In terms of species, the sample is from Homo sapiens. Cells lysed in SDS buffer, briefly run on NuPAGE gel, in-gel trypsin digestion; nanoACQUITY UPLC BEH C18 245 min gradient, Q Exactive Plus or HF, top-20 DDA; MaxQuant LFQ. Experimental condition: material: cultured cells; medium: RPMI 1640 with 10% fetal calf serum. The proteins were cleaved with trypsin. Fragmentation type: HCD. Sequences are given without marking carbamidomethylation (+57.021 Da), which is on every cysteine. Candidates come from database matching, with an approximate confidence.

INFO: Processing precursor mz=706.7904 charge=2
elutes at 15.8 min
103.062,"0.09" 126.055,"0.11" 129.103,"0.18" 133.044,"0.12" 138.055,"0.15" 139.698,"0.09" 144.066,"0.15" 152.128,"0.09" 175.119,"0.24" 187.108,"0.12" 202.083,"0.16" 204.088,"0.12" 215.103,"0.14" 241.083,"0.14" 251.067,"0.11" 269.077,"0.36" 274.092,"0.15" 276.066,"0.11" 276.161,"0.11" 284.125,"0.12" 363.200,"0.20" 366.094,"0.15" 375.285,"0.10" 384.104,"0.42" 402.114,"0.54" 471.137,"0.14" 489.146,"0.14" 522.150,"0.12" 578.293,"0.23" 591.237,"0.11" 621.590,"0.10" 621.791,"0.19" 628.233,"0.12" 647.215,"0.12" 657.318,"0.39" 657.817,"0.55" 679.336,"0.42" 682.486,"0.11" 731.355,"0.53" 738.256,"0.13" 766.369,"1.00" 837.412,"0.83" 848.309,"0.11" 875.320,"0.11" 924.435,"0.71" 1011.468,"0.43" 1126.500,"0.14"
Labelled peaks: 175.119 y1, 363.200 y3, 578.293 y5, 679.336 y6, 766.369 y7, 837.412 y8, 924.435 y9, 1011.468 y10, 1126.500 y11, 402.114 b3, 489.146 b4, 647.215 b6, 269.077 b2-H2O, 384.104 b3-H2O, 471.137 b4-H2O, 144.066 a1
Suggested sequence: (+42.01)-EDDSSASTSQSTR (99%)
Molecular formula: C52H85N17O29; Precursor error: -2.6 ppm; Intensity explained: 55%; Neutral mass: 1411.566 Da